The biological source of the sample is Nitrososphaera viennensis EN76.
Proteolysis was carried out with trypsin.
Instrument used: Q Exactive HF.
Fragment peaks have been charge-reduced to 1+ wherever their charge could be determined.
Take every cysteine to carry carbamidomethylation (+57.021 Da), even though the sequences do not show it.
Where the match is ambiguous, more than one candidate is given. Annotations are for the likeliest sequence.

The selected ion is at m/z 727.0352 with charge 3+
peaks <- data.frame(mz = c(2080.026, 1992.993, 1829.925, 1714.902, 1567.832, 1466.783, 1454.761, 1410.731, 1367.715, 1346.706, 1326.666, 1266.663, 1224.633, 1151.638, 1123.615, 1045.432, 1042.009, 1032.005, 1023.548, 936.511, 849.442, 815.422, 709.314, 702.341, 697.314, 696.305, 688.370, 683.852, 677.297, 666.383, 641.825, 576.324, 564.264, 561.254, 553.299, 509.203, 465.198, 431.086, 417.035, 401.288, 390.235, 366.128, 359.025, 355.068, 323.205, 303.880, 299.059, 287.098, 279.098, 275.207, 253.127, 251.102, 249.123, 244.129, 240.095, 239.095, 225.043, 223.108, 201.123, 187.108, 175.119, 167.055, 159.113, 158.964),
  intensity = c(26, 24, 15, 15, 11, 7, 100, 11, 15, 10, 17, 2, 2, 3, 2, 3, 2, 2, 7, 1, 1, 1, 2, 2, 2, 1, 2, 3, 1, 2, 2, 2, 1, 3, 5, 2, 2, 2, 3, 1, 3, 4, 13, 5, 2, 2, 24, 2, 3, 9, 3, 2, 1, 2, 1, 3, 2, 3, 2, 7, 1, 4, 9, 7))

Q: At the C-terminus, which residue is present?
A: Lysine, i.e. K.

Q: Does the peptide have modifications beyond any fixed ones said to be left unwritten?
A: No reportable modification.

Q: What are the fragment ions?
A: 275.207: y2, 390.235: y3, 553.299: y4, 666.383: y5, 936.511: y8, 1023.548: y9, 1151.638: y10, 576.324: y10++, 1266.663: y11, 1367.715: y12, 1466.783: y13, 1567.832: y14, 1714.902: y15, 1829.925: y16, 1992.993: y17, 2080.026: y18, 187.108: b2, 465.198: b4, 849.442: y15-NH3++, 1032.005: y18-NH3++, 159.113: a2, 366.128: internal SYD

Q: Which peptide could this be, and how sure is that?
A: VSYDFTVTDKSGNVIYDKK
Assignment confidence: very high

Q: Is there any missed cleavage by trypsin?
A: Uncut after K10 and K18; total 2.

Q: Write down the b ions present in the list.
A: b2 and b4.